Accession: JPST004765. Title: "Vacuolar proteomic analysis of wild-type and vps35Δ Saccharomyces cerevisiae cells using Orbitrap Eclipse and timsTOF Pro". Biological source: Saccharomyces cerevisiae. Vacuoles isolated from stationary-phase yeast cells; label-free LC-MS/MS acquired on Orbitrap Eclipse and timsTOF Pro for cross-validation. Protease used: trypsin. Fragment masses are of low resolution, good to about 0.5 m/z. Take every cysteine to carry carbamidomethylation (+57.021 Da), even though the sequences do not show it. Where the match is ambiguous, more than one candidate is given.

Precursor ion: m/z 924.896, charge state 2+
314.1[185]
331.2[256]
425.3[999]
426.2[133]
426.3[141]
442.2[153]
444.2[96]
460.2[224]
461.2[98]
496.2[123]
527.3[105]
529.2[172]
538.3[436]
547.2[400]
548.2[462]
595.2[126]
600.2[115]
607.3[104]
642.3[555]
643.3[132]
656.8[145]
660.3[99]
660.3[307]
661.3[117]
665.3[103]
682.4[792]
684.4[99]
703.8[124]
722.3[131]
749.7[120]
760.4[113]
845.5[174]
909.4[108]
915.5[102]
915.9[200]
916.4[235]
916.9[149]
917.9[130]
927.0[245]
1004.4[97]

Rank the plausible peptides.
SQDESINDDYGSIYSR [99%]

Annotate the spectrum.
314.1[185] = b3-17
331.2[256] = b3
425.3[999] = y3
426.2[133] = y3 M+1
426.3[141] = ?
442.2[153] = b4-18
444.2[96] = ?
460.2[224] = b4
461.2[98] = ?
496.2[123] = ?
527.3[105] = ?
529.2[172] = b5-18
538.3[436] = y4
547.2[400] = b5
548.2[462] = ?
595.2[126] = ?
600.2[115] = ?
607.3[104] = ?
642.3[555] = b6-18
643.3[132] = ?
656.8[145] = ?
660.3[99] = ?
660.3[307] = b6
661.3[117] = b6 M+1
665.3[103] = ?
682.4[792] = y6
684.4[99] = ?
703.8[124] = ?
722.3[131] = ?
749.7[120] = ?
760.4[113] = ?
845.5[174] = y7
909.4[108] = ?
915.5[102] = ?
915.9[200] = precursor-18^2
916.4[235] = ?
916.9[149] = ?
917.9[130] = ?
927.0[245] = ?
1004.4[97] = b9

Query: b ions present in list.
b3, b4, b5, b6 and b9.

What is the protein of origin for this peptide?
Vacuolar protein sorting-associated protein 38 (VPS38, Q05919), residues 269 to 284.

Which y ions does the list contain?
y3, y4, y6 and y7.

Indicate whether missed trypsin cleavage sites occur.
No.